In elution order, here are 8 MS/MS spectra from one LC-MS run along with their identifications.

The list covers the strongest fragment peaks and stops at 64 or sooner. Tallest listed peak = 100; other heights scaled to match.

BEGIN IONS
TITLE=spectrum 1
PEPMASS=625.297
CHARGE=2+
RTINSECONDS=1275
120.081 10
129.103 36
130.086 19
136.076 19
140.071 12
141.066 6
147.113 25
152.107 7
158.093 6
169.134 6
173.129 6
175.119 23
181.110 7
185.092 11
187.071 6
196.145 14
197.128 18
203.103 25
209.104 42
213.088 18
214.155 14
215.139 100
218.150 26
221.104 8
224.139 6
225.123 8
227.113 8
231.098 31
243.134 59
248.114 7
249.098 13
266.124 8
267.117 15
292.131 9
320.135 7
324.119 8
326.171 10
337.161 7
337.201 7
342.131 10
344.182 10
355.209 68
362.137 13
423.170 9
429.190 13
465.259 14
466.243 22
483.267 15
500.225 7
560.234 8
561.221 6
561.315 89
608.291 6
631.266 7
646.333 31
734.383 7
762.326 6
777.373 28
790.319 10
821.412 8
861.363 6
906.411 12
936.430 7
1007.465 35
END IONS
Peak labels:
- y1, 147.113
- y2, 218.150
- y3, 355.209
- y4, 483.267
- y5, 646.333
- y6, 777.373
- y7, 906.411
- y8, 1007.465
- b2, 243.134
- b3, 344.182
- y1-H2O, 129.103
- y1-NH3, 130.086
- y3-H2O, 337.201
- y4-H2O, 465.259
- y4-NH3, 466.243
- b2-H2O, 225.123
- b3-H2O, 326.171
- a2, 215.139
- internal-HA-CO, 181.110
- internal-ET-CO, 203.103
- internal-HA, 209.104
- internal-ET-H2O, 213.088
- internal-ET, 231.098
- internal-QH, 266.124
- internal-YQ, 292.131
- internal-QHA, 337.161
- internal-TEM, 362.137
- internal-MYQ, 423.170
- internal-YQH, 429.190
- internal-YQHA, 500.225
- imm. Y, 136.076
Sequence: LETEMYQHAK, probability 0.99

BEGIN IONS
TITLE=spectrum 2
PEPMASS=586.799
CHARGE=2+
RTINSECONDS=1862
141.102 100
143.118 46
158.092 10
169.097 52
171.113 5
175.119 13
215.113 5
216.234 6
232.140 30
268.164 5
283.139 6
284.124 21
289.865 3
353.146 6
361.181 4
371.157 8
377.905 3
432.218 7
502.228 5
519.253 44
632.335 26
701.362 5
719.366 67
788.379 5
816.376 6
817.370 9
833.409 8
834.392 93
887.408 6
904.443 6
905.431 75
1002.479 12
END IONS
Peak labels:
- y1, 175.119
- y4, 519.253
- y5, 632.335
- y6, 719.366
- y1-NH3, 158.092
- y4-NH3, 502.228
- y6-H2O, 701.362
Sequence: NEPISIQESR, probability 0.90
Likely co-fragmented peptide: GIPANSISAEGR/2 at m/z 586.31, with b2 171.113, y2 232.140, b3 268.164, y3 361.181, y4 432.218, y8 833.409, y9 904.443

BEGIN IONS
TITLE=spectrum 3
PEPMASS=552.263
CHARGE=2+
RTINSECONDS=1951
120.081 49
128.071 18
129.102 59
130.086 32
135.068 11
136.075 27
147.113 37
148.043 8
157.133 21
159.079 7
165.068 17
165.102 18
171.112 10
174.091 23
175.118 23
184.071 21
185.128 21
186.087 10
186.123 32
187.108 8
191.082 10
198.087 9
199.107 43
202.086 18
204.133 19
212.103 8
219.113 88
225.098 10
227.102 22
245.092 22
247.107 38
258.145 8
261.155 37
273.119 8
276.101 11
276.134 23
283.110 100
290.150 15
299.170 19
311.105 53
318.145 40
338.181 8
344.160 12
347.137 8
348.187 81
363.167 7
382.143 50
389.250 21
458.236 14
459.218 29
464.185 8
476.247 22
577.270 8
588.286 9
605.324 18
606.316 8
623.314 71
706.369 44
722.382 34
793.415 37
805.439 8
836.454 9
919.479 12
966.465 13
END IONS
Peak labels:
- y1, 147.113
- y2, 204.133
- y3, 261.155
- y4, 348.187
- y5, 476.247
- y6, 623.314
- y7, 722.382
- y8, 793.415
- b2, 311.105
- b3, 382.143
- y1-H2O, 129.102
- y1-NH3, 130.086
- y2-H2O, 186.123
- y2-NH3, 187.108
- y5-H2O, 458.236
- y5-NH3, 459.218
- b2-CH4SO, 247.107
- b3-CH4SO, 318.145
- a2, 283.110
- internal-AV, 171.112
- internal-QSG, 273.119
- internal-FQ, 276.134
- internal-FQS, 363.167
- imm. F, 120.081
- imm. Y, 136.075
Sequence: M[+15.9949]YAVFQSGGK, probability 0.99

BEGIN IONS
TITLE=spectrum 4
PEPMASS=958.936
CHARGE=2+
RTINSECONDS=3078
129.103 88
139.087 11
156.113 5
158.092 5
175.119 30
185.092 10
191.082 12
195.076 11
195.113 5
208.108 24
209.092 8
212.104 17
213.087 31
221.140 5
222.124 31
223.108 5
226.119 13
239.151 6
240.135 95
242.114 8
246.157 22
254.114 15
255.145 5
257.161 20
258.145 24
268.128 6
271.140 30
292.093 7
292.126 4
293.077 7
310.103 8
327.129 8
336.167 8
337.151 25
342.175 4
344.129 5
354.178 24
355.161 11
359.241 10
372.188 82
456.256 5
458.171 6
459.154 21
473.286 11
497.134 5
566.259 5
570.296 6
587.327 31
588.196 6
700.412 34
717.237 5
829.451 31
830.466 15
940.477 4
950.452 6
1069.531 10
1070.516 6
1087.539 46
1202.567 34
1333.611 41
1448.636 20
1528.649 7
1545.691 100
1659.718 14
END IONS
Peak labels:
- y1, 175.119
- y2, 246.157
- y3, 359.241
- y4, 473.286
- y5, 587.327
- y6, 700.412
- y7, 829.451
- y9, 1087.539
- y10, 1202.567
- y11, 1333.611
- y12, 1448.636
- y13, 1545.691
- y14, 1659.718
- b2, 258.145
- b3, 372.188
- y1-NH3, 158.092
- y4-NH3, 456.256
- y5-NH3, 570.296
- y9-H2O, 1069.531
- y9-NH3, 1070.516
- y13-NH3, 1528.649
- b2-H2O, 240.135
- b3-H2O, 354.178
- b3-NH3, 355.161
- b5-H2O, 566.259
- internal-PD-CO, 185.092
- internal-NP, 212.104
- internal-PD, 213.087
- internal-NPD, 327.129
- internal-LNN, 342.175
- internal-PDM, 344.129
- internal-NPDM, 458.171
- internal-PDMD, 459.154
- internal-PDMDE, 588.196
- internal-PDMDEE, 717.237
Sequence: EKNPDMDEEELNNIAR, probability 0.99

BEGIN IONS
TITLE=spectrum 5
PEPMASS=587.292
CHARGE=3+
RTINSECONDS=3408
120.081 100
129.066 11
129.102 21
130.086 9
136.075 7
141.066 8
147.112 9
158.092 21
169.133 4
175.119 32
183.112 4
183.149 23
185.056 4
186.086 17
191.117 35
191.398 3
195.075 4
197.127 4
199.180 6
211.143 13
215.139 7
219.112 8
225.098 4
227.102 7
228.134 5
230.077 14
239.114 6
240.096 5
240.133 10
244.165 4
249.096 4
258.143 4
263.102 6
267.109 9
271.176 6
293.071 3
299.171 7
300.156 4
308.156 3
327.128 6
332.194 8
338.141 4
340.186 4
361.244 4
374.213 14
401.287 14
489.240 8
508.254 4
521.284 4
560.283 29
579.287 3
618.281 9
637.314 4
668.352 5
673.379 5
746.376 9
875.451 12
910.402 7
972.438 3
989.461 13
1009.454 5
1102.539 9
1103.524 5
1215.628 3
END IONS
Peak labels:
- y1, 175.119
- y3, 374.213
- y4, 489.240
- y5, 618.281
- y6, 746.376
- y8, 989.461
- y9, 1102.539
- y10, 1215.628
- b2, 219.112
- y1-NH3, 158.092
- y8-NH3, 972.438
- a2, 191.117
- internal-PL-CO, 183.149
- internal-PL, 211.143
- internal-LN, 228.134
- internal-DN, 230.077
- internal-EK-H2O, 240.133
- internal-EK, 258.143
- internal-FD, 263.102
- internal-DNP, 327.128
- imm. F, 120.081
Sequence: AFDNPLLNEKEDQAR, probability 0.99

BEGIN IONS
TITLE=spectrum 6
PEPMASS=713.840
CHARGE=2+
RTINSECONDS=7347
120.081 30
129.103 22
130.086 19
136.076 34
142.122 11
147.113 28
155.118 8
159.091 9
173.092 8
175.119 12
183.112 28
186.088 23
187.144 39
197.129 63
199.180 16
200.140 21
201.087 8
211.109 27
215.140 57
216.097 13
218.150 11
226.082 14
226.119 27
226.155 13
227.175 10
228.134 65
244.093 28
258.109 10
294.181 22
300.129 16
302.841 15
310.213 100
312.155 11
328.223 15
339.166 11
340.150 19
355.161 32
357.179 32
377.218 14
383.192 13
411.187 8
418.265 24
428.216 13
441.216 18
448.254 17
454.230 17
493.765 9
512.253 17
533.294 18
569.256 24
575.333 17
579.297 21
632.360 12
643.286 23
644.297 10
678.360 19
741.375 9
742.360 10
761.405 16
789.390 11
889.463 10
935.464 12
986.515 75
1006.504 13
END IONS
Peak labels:
- y1, 147.113
- y2, 294.181
- y3, 441.216
- y4, 512.253
- y6, 742.360
- b2, 228.134
- b3, 357.179
- b4, 428.216
- y1-H2O, 129.103
- y1-NH3, 130.086
- y3-CH4SO, 377.218
- y4-CH4SO, 448.254
- y5-CH4SO, 579.297
- y6-CH4SO, 678.360
- y8-CH4SO, 935.464
- y9-CH4SO, 1006.504
- b2-NH3, 211.109
- b3-H2O, 339.166
- b3-NH3, 340.150
- b4-NH3, 411.187
- a2, 200.140
- imm. F, 120.081
Sequence: LNEAEQVMAM[+15.9949]FK, probability 0.99
Likely co-fragmented peptide: ITILPQEVDSLAK/2 at m/z 713.91, with b2 215.140, y2 218.150, b3 328.223, y4 418.265, y5 533.294, y6 632.360, y7 761.405, y8 889.463, y9 986.515

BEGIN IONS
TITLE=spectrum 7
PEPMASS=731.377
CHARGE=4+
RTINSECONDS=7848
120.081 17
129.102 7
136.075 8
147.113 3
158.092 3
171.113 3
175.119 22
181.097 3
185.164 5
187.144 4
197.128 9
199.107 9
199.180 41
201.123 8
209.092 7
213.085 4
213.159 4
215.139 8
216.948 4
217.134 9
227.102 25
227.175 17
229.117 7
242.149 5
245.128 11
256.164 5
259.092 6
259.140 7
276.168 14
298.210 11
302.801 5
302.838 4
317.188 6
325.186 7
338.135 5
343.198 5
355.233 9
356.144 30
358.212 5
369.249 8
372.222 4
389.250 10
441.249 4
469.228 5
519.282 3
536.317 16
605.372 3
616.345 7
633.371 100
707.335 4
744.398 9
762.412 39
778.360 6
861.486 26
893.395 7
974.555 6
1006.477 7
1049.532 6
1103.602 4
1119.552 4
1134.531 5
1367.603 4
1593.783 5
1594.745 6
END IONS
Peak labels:
- y1, 175.119
- y2, 276.168
- y3, 389.250
- y4, 536.317
- y5, 633.371
- y5^2+, 317.188
- y6, 762.412
- y7, 861.486
- y8, 974.555
- y9, 1103.602
- b2, 227.175
- b3, 298.210
- b4, 369.249
- b6, 605.372
- b10, 1049.532
- b15, 1593.783
- y1-NH3, 158.092
- y2-NH3, 259.140
- y3-NH3, 372.222
- y5-NH3, 616.345
- y6-H2O, 744.398
- a2, 199.180
- internal-AV, 171.113
- internal-LV-CO, 185.164
- internal-LT-CO, 187.144
- internal-LT-H2O, 197.128
- internal-EP-CO, 199.107
- internal-VE-CO, 201.123
- internal-EP-H2O, 209.092
- internal-LV, 213.159
- internal-LT, 215.139
- internal-PF-CO, 217.134
- internal-EP, 227.102
- internal-VE, 229.117
- internal-AAV, 242.149
- internal-PF, 245.128
- internal-IAA, 256.164
- internal-EE, 259.092
- internal-EPE-H2O, 338.135
- internal-IAAV, 355.233
- internal-EPE, 356.144
- internal-PFL, 358.212
- internal-PEEL, 469.228
- imm. F, 120.081
Sequence: IIAAVHTNNDKESAEPEELVEPFLTR, probability 0.99

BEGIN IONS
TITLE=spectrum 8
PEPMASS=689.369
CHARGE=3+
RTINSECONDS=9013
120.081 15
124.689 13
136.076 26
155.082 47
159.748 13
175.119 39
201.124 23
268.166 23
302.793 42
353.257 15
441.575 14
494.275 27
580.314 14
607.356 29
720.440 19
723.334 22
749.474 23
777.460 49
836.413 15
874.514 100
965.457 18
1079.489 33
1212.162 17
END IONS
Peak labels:
- y1, 175.119
- y4, 494.275
- y5, 607.356
- y6, 720.440
- y7, 777.460
- y8, 874.514
- b6, 723.334
- b7, 836.413
- b8, 965.457
- b9, 1079.489
- a2, 201.124
- internal-PG, 155.082
- internal-LPG, 268.166
- imm. Y, 136.076
Sequence: VEEIHDLENLPGLIGYVR, probability 0.99

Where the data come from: Species listed for the study: Candida albicans and Proteus mirabilis HI4320. Sample details: strain: HI4320; medium: KBM cell culture medium; treatment: none (unconditioned medium); time: 5 h. The peptides result from digestion with trypsin. The mass spectrometer used for acquisition was Q Exactive HF.